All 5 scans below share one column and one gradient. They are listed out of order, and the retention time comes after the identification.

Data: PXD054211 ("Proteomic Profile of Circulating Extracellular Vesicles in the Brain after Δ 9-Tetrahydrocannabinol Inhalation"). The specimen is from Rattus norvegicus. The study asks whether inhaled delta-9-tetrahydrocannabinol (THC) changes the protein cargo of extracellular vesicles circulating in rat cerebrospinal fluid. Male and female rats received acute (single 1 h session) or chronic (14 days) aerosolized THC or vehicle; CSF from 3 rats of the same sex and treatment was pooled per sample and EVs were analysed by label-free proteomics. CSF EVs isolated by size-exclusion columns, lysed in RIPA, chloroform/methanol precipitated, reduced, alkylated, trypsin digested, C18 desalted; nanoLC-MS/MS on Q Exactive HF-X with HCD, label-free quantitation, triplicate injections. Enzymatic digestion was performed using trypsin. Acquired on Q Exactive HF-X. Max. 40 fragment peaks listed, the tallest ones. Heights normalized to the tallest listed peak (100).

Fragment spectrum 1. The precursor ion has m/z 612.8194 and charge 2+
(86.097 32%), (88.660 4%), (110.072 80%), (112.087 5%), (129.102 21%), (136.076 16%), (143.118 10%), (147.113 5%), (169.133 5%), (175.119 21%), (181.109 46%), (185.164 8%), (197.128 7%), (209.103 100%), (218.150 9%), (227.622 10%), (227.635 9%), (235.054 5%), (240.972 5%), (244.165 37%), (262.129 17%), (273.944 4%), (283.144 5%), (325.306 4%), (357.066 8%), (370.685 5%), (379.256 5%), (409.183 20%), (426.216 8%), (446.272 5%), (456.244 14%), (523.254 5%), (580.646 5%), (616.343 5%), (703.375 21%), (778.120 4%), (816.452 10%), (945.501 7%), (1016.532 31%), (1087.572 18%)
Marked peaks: 175.119 = y1 +R, 446.272 = y4 +TIG, 703.375 = y7 +GAE, 816.452 = y8 +I, 945.501 = y9 +E, 1016.532 = y10 +A, 1087.572 = y11 +A, 209.103 = b2 +HA, 409.183 = b4 +AE, 262.129 = b3-H2O, 181.109 = a2, 86.097 = imm. L/I, 110.072 = imm. H, 112.087 = imm. R-NH3
Sequences that fit:
* HAAEIGAETIGR	confident
Recorded at 41.6 min

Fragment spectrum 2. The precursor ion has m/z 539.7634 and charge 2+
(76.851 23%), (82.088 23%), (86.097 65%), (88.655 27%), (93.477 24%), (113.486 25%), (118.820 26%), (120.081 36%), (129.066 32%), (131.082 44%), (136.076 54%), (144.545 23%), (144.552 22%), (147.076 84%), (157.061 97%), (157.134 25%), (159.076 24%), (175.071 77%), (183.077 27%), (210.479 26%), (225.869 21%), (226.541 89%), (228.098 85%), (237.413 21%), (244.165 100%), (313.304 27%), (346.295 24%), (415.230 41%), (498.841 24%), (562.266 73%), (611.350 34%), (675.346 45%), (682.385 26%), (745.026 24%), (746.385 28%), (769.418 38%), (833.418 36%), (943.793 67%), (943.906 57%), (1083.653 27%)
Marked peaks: 244.165 = y2 +PK, 415.230 = y4 +GN, 562.266 = y5 +M[+15.9949], 675.346 = y6 +I, 746.385 = y7 +A, 833.418 = y8 +S, 175.071 = b2 +SS, 611.350 = y6-CH4SO, 682.385 = y7-CH4SO, 769.418 = y8-CH4SO, 157.061 = b2-H2O, 228.098 = b3-H2O, 147.076 = a2, 131.082 = SA-CO internal, 159.076 = SA internal, 86.097 = imm. L/I
Sequences that fit:
* SSASAIM[+15.9949]GNPK	confident
Recorded at 135.2 min

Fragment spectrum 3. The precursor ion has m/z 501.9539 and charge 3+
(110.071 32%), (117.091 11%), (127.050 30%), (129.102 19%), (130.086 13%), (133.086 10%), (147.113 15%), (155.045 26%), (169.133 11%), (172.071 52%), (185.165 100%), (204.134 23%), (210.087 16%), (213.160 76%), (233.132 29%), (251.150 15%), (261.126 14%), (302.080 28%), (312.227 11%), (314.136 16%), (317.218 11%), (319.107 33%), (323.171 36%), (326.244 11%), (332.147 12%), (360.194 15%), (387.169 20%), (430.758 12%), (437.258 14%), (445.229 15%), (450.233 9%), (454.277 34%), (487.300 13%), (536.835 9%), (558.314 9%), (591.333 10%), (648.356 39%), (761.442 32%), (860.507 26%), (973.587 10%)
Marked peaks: 147.113 = y1 +K, 204.134 = y2 +G, 317.218 = y3 +L, 454.277 = y4 +H, 591.333 = y5 +H, 648.356 = y6 +G, 761.442 = y7 +L, 860.507 = y8 +V, 430.758 = y8^2, 973.587 = y9 +I, 487.300 = y9^2, 536.835 = y10^2 +V, 172.071 = b2 +GN, 319.107 = b3 +M[+15.9949], 129.102 = y1-H2O, 130.086 = y1-NH3, 155.045 = b2-NH3, 302.080 = b3-NH3, 185.165 = IV-CO internal, 213.160 = IV internal, 233.132 = M[+15.9949]I-CO internal, 251.150 = HL internal, 261.126 = M[+15.9949]I internal, 312.227 = VIV internal, 326.244 = IVI internal, 332.147 = GHH internal, 360.194 = M[+15.9949]IV internal, 445.229 = LGHH internal, 110.071 = imm. H
Sequences that fit:
* GNM[+15.9949]IVIVLGHHLGK	confident
Recorded at 149.4 min

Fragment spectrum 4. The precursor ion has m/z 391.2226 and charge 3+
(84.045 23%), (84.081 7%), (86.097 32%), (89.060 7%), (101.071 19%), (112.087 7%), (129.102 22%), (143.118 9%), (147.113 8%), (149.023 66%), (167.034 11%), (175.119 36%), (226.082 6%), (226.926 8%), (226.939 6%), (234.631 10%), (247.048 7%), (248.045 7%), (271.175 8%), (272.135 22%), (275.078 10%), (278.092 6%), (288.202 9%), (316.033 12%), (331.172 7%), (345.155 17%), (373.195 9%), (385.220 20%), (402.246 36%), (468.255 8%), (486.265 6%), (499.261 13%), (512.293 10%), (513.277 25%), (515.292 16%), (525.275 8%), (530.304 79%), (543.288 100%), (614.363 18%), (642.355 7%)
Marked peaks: 175.119 = y1 +R, 288.202 = y2 +L, 402.246 = y3 +N, 530.304 = y4 +Q, 272.135 = b2 +RD, 385.220 = b3 +L, 486.265 = b4 +T, 543.288 = b5 +G, 642.355 = b6 +V, 271.175 = y2-NH3, 512.293 = y4-H2O, 513.277 = y4-NH3, 468.255 = b4-H2O, 234.631 = b4-H2O^2, 525.275 = b5-H2O, 515.292 = a5, 614.363 = a6, 84.045 = imm. Q-NH3, 86.097 = imm. L/I, 101.071 = imm. Q, 112.087 = imm. R-NH3
Sequences that fit:
* RDLTGVQNLR	confident
Recorded at 44.9 min

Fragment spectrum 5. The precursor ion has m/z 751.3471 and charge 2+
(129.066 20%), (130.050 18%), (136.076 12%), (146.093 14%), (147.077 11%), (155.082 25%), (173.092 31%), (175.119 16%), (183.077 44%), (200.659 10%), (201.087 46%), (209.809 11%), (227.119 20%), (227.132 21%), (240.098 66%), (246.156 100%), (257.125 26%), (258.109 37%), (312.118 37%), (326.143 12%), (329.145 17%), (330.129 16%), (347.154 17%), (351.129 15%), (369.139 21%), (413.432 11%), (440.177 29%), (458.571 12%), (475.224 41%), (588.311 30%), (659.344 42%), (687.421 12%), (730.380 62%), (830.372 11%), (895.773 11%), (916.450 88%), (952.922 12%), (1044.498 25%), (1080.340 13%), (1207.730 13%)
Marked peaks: 175.119 = y1 +R, 246.156 = y2 +A, 475.224 = y4 +ND, 588.311 = y5 +L, 659.344 = y6 +A, 730.380 = y7 +A, 916.450 = y9 +GE, 1044.498 = y10 +Q, 201.087 = b2 +EA, 330.129 = b3 +E, 183.077 = b2-H2O, 312.118 = b3-H2O, 440.177 = b4-H2O, 173.092 = a2, 240.098 = EQ-H2O internal, 257.125 = QQ internal, 258.109 = EQ internal, 329.145 = AEQ internal
Sequences that fit:
* EAEQQGEAALNDAR	confident
Recorded at 41.2 min